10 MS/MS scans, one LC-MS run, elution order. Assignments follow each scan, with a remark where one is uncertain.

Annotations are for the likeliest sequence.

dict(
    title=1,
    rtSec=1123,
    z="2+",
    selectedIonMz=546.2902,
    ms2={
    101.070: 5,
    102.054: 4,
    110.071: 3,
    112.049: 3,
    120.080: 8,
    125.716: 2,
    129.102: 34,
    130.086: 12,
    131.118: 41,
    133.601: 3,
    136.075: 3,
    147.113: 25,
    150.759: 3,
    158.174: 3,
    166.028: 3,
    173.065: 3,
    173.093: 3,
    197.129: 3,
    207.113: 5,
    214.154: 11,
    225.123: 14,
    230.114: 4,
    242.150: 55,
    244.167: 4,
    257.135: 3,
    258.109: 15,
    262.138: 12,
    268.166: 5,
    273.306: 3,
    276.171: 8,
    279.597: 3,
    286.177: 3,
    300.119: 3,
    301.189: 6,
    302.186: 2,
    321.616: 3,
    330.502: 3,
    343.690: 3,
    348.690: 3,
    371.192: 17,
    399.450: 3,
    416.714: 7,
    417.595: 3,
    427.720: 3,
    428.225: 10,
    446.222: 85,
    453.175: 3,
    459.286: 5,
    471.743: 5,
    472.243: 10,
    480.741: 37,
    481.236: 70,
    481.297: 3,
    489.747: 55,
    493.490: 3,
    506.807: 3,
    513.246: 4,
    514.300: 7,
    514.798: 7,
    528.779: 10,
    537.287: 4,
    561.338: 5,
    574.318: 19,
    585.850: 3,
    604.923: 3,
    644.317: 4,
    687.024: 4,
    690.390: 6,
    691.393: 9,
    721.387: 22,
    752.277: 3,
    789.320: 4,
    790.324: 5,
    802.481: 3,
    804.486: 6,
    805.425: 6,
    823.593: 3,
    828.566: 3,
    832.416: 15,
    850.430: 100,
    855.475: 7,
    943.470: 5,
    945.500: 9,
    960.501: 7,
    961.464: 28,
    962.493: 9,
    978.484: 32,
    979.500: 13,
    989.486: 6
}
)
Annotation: imm(Q) (101.07); imm(E) (102.05); imm(F) (120.08); y1-H2O (129.10); y1-NH3 (130.09); y1 (147.11); a2 (214.15); b2-NH3 (225.12); QE-CO internal (230.11); b2 (242.15); QE internal (258.11); y2 (262.14); FK internal (276.17); PSN[+0.9840] internal (300.12); b3 (371.19); y7-H2O 2+ (416.71); y4 (446.22); y8-H2O 2+ (480.74); y8-NH3 2+ (481.24); y8 2+ (489.75); p-H2O 2+ (537.29); y5 (574.32); y6 (721.39); y7-H2O (832.42); y7 (850.43); y8-NH3 (961.46); y8 (978.48)
Assignment: IQEFKPSN[+0.9840]K
Reliability: very high
Other possibilities: none in contention
Order taken from the database: P6-S7

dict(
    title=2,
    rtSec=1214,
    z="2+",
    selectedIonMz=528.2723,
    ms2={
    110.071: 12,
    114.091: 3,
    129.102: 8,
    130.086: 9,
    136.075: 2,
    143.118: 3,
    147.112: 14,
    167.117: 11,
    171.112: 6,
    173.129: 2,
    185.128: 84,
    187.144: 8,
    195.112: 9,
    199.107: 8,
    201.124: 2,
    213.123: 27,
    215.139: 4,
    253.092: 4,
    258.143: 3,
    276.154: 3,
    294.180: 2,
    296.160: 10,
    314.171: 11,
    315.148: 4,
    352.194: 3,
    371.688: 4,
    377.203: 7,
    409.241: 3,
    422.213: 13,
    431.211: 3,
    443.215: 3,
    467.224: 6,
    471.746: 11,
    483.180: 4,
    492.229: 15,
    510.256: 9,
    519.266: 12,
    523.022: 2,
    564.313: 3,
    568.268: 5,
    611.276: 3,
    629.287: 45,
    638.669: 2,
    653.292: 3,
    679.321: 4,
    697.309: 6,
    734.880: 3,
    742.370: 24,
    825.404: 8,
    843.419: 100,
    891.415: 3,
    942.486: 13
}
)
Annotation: imm(H) (110.07); y1-H2O (129.10); y1-NH3 (130.09); y1 (147.11); VT-CO internal (173.13); a2 (185.13); TI-CO internal (187.14); b2-H2O (195.11); VT internal (201.12); b2 (213.12); TI internal (215.14); HD internal (253.09); y2-H2O (258.14); y2 (276.15); b3-H2O (296.16); b3 (314.17); y5 2+ (315.15); y6 2+ (371.69); y3 (377.20); b4-H2O (409.24); y7 2+ (422.21); TIHD internal (467.22); y8 2+ (471.75); HDTE internal (483.18); y4 (492.23); p-H2O 2+ (519.27); b5 (564.31); y5-H2O (611.28); y5 (629.29); y6 (742.37); y7-H2O (825.40); y7 (843.42); b8-H2O (891.42); y8 (942.49)
Assignment: [+42.0106]-AVTIHDTEK
Reliability: very high
Other possibilities: none in contention
Order taken from the database: none

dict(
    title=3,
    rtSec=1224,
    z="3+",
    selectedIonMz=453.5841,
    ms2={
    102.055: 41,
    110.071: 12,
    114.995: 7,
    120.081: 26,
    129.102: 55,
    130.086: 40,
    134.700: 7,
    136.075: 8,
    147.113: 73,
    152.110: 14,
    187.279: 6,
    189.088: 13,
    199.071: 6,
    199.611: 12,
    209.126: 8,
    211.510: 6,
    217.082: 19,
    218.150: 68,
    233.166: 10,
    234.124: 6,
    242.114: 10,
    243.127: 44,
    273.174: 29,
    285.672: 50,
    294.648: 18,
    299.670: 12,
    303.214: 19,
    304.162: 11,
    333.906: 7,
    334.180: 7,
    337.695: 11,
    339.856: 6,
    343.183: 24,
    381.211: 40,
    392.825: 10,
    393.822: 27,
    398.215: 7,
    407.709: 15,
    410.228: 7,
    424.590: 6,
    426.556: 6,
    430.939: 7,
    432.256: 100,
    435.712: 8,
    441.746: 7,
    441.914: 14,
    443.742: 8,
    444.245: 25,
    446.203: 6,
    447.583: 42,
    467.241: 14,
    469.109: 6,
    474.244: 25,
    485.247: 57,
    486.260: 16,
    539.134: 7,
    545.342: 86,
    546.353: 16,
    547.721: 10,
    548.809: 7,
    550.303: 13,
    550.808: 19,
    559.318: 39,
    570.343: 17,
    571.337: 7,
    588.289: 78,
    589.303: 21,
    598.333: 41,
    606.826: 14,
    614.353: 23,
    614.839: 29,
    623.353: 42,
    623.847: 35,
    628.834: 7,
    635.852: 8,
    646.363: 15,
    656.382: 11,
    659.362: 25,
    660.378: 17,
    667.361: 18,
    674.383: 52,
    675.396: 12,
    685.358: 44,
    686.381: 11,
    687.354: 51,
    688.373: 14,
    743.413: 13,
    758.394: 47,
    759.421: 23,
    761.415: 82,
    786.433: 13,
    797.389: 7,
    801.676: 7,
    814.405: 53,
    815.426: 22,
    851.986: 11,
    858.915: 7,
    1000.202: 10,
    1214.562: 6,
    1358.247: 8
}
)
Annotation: imm(E) (102.06); y1-H2O (129.10); y1-NH3 (130.09); y1 (147.11); y2 2+ (152.11); SE-CO internal (189.09); SE-H2O internal (199.07); b3 2+ (199.61); SE internal (217.08); b4-H2O 2+ (234.12); b2 (242.11); b4 2+ (243.13); y4 2+ (273.17); b5 2+ (299.67); y2 (303.21); b6-H2O 2+ (334.18); y5 2+ (337.70); b6 2+ (343.18); y6 2+ (381.21); b3 (398.22); b7 2+ (407.71); y3 (432.26); p-H2O 3+ (447.58); b4-H2O (467.24); b4 (485.25); y4 (545.34); y9-NH3 2+ (550.81); y9 2+ (559.32); b5 (598.33); b10 2+ (606.83); y10-NH3 2+ (614.84); y10 2+ (623.35); y5 (674.38); b6 (685.36); y6-H2O (743.41); y6 (761.42); b7 (814.41)
Assignment: [+42.0106]-AQRSLSEIERK
Reliability: very high
Other possibilities: none in contention
Order taken from the database: none

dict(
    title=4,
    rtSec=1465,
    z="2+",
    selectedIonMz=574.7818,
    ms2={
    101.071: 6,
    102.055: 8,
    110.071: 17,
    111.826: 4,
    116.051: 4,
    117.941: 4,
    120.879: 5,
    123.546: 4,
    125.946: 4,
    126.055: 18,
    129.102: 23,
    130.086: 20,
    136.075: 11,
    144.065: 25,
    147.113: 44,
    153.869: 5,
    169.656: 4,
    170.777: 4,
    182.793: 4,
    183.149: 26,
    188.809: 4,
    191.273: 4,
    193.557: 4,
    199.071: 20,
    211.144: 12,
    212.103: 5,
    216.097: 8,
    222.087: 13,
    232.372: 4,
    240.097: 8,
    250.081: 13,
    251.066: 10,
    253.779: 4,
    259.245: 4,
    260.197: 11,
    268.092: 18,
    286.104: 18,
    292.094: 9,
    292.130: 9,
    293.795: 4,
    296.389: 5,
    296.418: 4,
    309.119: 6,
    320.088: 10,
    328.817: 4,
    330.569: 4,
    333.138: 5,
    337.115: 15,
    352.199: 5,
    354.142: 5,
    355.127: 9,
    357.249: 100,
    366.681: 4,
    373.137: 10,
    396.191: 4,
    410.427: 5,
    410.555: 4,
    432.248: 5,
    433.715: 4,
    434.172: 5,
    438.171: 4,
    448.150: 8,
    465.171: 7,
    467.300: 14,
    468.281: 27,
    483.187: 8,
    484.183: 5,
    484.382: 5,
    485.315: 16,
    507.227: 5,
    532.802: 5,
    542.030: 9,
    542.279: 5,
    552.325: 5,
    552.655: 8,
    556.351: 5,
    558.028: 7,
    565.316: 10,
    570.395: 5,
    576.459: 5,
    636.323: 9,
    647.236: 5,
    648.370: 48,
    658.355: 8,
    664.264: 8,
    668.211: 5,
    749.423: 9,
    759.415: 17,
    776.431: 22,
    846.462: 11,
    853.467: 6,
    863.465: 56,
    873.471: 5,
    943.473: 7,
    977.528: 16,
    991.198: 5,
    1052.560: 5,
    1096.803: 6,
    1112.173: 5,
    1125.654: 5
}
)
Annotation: imm(Q) (101.07); imm(E) (102.06); y1-H2O (129.10); y1-NH3 (130.09); imm(Y) (136.08); a1 (144.07); y1 (147.11); PI-CO internal (183.15); PI internal (211.14); SQ internal (216.10); y2 (260.20); b2-H2O (268.09); b2 (286.10); QY internal (292.13); b3-H2O (355.13); y3 (357.25); b3 (373.14); y4-H2O (467.30); y4-NH3 (468.28); b4-H2O (483.19); y4 (485.32); b5-NH3 (647.24); y5 (648.37); b5 (664.26); y6-NH3 (759.42); y6 (776.43); y7 (863.47)
Assignment: [+42.0106]-ENSQYQPIK
Reliability: very high
Other possibilities: none in contention
Order taken from the database: E1-N2

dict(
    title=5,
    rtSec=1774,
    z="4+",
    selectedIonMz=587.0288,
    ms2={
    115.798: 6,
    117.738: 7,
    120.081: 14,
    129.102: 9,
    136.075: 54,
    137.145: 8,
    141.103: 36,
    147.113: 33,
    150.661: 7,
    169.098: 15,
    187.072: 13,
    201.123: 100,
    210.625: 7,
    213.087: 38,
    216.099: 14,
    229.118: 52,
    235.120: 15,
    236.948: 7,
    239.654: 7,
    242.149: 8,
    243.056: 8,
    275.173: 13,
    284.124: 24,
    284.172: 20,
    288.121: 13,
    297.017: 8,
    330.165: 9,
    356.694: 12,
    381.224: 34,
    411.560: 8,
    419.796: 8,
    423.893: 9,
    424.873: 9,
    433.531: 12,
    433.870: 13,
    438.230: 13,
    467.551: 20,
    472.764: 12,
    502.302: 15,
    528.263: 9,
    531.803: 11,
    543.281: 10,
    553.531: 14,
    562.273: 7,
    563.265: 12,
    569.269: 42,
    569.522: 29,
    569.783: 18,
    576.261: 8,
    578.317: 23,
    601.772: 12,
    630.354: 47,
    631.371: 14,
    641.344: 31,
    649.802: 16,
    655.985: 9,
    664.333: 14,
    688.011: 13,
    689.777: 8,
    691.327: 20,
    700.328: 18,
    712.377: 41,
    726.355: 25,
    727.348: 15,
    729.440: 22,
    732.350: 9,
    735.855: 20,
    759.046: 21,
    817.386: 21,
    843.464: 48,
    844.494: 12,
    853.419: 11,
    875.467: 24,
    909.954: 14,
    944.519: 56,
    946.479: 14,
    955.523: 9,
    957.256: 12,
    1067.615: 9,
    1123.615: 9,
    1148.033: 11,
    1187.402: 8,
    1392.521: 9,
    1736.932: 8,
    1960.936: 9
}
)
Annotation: imm(F) (120.08); y1-H2O (129.10); imm(Y) (136.08); a2 (141.10); y1 (147.11); b2 (169.10); b3 (284.12); y2 (284.17); DAT internal (288.12); y6 2+ (356.69); y3 (381.22); y7 2+ (438.23); y4 (528.26); y20 4+ (569.27); y20 4+ 13C (569.52); y5 (641.34); y18 3+ (688.01); y6 (712.38)
Assignment: APDATADTGRHEFTYALM[+15.9949]PHK
Reliability: very high
Other possibilities: none in contention
Order taken from the database: A4-T14

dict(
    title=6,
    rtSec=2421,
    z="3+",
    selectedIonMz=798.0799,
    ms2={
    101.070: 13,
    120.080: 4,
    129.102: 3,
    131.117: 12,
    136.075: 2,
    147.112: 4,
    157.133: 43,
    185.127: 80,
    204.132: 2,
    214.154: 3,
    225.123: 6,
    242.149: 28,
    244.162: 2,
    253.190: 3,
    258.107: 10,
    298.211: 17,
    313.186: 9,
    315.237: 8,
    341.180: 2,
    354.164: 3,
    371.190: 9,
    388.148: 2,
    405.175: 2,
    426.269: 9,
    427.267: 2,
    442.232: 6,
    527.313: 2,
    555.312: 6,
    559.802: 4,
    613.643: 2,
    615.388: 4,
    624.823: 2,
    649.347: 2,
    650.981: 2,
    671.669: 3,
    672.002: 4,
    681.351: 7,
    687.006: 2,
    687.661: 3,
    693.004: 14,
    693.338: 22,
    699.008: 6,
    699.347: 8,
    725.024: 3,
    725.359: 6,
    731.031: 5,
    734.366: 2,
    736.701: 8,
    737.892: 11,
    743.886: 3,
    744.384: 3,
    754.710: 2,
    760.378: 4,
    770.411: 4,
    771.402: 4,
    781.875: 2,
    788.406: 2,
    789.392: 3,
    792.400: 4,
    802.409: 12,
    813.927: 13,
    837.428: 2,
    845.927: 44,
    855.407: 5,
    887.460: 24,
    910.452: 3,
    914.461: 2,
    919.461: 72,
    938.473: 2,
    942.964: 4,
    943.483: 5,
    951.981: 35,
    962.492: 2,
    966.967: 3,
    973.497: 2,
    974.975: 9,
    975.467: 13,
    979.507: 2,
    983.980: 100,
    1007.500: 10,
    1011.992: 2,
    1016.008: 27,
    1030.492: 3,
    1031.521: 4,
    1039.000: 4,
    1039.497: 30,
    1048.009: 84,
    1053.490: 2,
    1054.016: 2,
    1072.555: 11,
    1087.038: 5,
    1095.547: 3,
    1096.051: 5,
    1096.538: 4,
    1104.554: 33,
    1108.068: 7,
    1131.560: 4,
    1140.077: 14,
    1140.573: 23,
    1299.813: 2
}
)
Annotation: imm(Q) (101.07); imm(F) (120.08); y1-H2O (129.10); y1 (147.11); a2 (157.13); b2 (185.13); LQ-CO internal (214.15); LQ internal (242.15); QE internal (258.11); b3 (298.21); ALQ internal (313.19); LQE internal (371.19); QEF internal (405.18); b4 (426.27); a5 (527.31); b5 (555.31); y9 2+ (559.80); y5 (615.39); y11-CH4SO 2+ (649.35); y11 2+ (681.35); y17 3+ (699.01); y17 3+ 13C (699.35); y18 3+ (736.70); y12 2+ (737.89); y19 3+ (760.38); y13-CH4SO 2+ (770.41); b7-H2O (771.40); p-NH3 3+ (792.40); y13 2+ (802.41); y14-CH4SO 2+ (813.93); y14 2+ (845.93); y15-CH4SO 2+ (887.46); y15-H2O 2+ (910.45); y15 2+ (919.46); y16-CH4SO 2+ (951.98); y16-H2O 2+ (974.98); y16-NH3 2+ (975.47); y16 2+ (983.98); y17-CH4SO 2+ (1016.01); y17-H2O 2+ (1039.00); y17-NH3 2+ (1039.50); y17 2+ (1048.01); y18-CH4SO 2+ (1072.56); y18-H2O 2+ (1095.55); y18-NH3 2+ (1096.05); y18 2+ (1104.55); y19-CH4SO 2+ (1108.07); y19-NH3 2+ (1131.56); y19 2+ (1140.08); y19 2+ 13C (1140.57)
Assignment: LALQEFSELNERM[+15.9949]AELRAQK
Reliability: very high
Other possibilities: none in contention
Order taken from the database: N10-E11, R12-E15, L16-Q19

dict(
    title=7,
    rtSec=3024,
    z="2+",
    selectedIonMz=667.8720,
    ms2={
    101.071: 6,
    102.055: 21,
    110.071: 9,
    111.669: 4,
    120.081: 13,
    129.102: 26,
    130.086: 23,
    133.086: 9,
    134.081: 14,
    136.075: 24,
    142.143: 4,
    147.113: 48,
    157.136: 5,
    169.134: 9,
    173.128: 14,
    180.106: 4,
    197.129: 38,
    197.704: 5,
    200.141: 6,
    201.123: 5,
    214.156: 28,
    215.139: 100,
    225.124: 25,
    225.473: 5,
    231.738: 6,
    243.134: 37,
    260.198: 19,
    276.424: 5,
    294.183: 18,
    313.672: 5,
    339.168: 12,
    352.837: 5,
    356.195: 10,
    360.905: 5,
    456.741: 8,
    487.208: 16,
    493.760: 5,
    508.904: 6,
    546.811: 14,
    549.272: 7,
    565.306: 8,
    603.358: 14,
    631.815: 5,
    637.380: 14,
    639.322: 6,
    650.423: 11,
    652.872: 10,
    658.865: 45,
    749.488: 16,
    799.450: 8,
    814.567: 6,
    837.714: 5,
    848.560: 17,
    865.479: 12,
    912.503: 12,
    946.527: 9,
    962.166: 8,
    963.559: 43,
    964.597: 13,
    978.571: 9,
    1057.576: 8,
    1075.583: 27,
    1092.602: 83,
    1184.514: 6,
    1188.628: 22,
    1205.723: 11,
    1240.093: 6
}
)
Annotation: a1 (102.06); y1-H2O (129.10); y1-NH3 (130.09); imm(Y) (136.08); y1 (147.11); a2 (215.14); b2-H2O (225.12); b2 (243.13); y2 (260.20); b8 2+ (456.74); b4 (487.21); y9 2+ (546.81); y10 2+ (603.36); p-H2O 2+ (658.87); y8-NH3 (946.53); y8 (963.56); y9-NH3 (1075.58); y9 (1092.60); b10 (1188.63)
Assignment: [+42.0106]-SLEDVVRAYLK
Reliability: very high
Other possibilities: none in contention
Order taken from the database: V5-A8

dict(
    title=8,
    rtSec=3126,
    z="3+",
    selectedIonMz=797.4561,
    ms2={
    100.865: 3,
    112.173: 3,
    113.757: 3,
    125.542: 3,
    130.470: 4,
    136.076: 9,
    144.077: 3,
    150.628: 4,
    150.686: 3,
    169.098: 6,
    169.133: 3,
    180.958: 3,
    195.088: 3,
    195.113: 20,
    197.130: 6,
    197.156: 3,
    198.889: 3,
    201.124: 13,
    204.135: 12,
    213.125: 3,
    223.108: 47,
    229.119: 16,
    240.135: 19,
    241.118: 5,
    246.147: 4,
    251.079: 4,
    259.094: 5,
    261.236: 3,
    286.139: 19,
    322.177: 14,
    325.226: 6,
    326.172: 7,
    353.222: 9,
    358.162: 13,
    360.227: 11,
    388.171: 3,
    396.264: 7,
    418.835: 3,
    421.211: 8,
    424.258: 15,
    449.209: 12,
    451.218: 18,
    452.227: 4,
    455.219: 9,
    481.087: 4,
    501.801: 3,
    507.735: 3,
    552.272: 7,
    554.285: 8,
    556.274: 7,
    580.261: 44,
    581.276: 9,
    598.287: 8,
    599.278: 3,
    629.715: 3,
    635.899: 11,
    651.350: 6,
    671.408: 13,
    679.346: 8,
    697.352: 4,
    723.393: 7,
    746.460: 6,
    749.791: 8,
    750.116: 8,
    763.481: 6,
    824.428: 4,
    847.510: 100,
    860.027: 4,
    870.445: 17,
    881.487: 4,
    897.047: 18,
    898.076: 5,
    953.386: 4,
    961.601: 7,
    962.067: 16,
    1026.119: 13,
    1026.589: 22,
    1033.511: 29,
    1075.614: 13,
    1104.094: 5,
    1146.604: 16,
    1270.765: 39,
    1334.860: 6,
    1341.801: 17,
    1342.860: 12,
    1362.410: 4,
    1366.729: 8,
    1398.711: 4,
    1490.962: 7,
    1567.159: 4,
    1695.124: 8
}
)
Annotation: y2 (204.14); a2 (213.13); b2-H2O (223.11); PAA internal (240.14); b2 (241.12); b3-H2O (322.18); PVE internal (326.17); PAAI internal (353.22); VEE internal (358.16); y4 (360.23); PAAIA internal (424.26); b4-H2O (451.22); PVEEV internal (554.29); b5-H2O (580.26); y13 2+ (671.41); b6 (697.35); y17 2+ (847.51); y18 2+ (897.05); y21 2+ (1075.61); y12 (1270.77); y13 (1341.80)
Assignment: [+42.0106]-TPVEEVPAAIAPFQGRVLIGVGK
Reliability: high
Other possibilities: none in contention
Order taken from the database: T1-P2, V3-E5, P7-I10, P12-I19, G20-V21, G22-K23

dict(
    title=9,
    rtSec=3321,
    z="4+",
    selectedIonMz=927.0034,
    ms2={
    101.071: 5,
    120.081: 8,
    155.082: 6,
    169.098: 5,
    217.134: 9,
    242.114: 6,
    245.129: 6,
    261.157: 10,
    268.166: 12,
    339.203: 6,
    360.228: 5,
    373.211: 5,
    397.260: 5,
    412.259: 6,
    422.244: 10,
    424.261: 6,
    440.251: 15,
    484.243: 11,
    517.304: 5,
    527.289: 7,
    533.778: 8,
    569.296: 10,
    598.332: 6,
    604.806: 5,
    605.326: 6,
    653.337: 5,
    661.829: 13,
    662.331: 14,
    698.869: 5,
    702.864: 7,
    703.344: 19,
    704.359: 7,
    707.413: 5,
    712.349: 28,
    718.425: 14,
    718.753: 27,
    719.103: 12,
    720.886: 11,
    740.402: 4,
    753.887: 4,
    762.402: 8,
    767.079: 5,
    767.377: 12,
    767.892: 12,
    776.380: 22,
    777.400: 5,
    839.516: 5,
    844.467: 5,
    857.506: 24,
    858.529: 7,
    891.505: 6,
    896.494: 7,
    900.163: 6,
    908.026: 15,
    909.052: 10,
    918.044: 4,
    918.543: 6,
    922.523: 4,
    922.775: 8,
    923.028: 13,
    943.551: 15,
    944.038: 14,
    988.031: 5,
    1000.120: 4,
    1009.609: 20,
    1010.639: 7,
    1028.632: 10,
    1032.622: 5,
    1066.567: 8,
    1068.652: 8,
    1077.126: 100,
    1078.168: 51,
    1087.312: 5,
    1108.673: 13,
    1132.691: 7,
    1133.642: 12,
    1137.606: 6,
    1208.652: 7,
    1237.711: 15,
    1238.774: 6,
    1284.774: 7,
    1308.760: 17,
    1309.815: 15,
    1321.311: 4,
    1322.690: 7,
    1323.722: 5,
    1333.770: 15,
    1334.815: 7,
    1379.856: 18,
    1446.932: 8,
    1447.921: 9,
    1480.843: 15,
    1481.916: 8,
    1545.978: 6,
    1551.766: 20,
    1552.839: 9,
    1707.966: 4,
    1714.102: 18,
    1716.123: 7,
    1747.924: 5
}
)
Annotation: imm(Q) (101.07); imm(F) (120.08); a2 (217.13); b2 (245.13); y2 (261.16); PGL internal (268.17); PGLA internal (339.20); y3 (360.23); TVTA internal (373.21); y7 2+ (424.26); PGLAT internal (440.25); b9 2+ (484.24); b10 2+ (533.78); b11 2+ (569.30); b12 2+ (604.81); b13 2+ (661.83); b13 2+ 13C (662.33); b14-H2O 2+ (703.34); b14 2+ (712.35); y21 3+ (718.43); y21 3+ 13C (718.75); b15-H2O 2+ (767.38); b15 2+ (776.38); y16 2+ (857.51); y17 2+ (908.03); y18 2+ (943.55); y21 2+ (1077.13); y10 (1133.64); y12 (1333.77); b15 (1551.77)
Assignment: FPSNSPVTHVAANTQPGLATPAVITVTANRLFAVNK isolated at M+1
Reliability: high
Other possibilities: none in contention
Order taken from the database: F1-P2, S3-H9, P16-L18, P21-I24, T25-V26, T27-N29, R30-A33, N35-K36

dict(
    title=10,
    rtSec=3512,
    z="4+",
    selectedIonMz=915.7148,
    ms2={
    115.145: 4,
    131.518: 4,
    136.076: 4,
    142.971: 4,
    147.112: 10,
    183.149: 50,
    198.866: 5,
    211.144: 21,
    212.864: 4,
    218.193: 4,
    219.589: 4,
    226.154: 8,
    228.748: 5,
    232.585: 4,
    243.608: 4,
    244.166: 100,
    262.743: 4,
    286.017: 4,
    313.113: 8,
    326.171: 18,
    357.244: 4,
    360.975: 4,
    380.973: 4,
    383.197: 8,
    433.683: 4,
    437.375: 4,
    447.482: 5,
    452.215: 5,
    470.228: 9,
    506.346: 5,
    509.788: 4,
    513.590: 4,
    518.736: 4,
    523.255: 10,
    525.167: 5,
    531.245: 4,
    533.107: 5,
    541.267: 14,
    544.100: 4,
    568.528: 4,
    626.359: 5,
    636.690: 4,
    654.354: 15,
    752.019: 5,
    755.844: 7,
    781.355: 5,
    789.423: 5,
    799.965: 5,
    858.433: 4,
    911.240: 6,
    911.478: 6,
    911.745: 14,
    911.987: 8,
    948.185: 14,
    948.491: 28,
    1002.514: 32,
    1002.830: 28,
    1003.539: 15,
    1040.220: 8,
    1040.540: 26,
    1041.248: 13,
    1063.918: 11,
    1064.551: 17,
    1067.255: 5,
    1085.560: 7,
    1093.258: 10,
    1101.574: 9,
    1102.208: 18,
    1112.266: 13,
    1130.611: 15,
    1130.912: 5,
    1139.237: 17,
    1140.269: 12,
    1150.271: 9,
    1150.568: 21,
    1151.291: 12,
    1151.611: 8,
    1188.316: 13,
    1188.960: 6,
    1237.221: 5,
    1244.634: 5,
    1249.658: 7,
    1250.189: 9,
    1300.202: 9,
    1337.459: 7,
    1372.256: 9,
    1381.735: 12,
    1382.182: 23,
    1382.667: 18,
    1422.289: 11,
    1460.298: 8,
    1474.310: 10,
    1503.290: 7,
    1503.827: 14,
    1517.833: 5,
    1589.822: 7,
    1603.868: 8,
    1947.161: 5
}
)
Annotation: imm(Y) (136.08); y1 (147.11); a2 (183.15); b2 (211.14); y2-H2O (226.15); y2 (244.17); b3 (326.17); y3 (357.24); b4 (383.20); b5-H2O (452.22); b5 (470.23); b6-H2O (523.26); b6 (541.27); b7 (654.35); y18 2+ (948.49); y28 3+ (1002.51); y29 3+ (1040.22); b33 3+ (1139.24); y33 3+ (1150.27); y28 2+ (1503.29); b16-H2O (1589.82)
Assignment: PLDGSALYTGSALDFVRNNLFTSSAGYRAAEGIPK isolated at M+1
Reliability: low
Other possibilities: PLDGSALYTGSALDFVRN[+0.9840]NLFTSSAGYRAAEGIPK - very low; PLDGSALYTGSALDFVRNN[+0.9840]LFTSSAGYRAAEGIPK - very low

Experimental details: The sample was sourced from Homo sapiens. Digestion protease: trypsin. Frag. method: HCD.